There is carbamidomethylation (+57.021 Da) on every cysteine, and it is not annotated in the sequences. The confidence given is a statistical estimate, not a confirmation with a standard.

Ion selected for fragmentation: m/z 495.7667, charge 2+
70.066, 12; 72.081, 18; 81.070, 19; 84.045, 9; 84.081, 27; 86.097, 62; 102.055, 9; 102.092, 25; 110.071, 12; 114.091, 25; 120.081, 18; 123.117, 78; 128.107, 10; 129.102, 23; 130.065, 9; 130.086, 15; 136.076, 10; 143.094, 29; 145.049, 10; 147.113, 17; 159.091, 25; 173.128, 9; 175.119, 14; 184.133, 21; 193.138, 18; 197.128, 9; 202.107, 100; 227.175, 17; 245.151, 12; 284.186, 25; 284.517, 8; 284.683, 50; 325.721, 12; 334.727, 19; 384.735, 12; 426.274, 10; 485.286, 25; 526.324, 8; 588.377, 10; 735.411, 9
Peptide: ESWSLLQK
Match probability: 90%
Precursor error: +0.7 ppm; Intensity explained: 23%; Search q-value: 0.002; Protein match: E3 ubiquitin-protein ligase TRIM31 (Trim31, Q8R0K2); Position in protein: 317-324
Peak assignments: [(86.097, "immonium L/I"), (84.081, "immonium K-NH3"), (159.091, "immonium W"), (129.102, "y1-H2O"), (147.113, "y1"), (130.086, "y1-NH3"), (588.377, "y5"), (84.045, "immonium E-H2O"), (102.055, "a1")]

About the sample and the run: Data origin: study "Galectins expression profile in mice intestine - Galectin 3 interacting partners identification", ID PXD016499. Sample organism: Mus musculus. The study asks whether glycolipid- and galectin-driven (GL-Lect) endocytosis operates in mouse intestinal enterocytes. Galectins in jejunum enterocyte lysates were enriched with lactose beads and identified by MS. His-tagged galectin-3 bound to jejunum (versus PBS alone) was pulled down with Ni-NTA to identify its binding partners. The sample: strain: C57BL/6; material: jejunum enterocytes. The digest was prepared with trypsin. MS2 fragmentation method: HCD.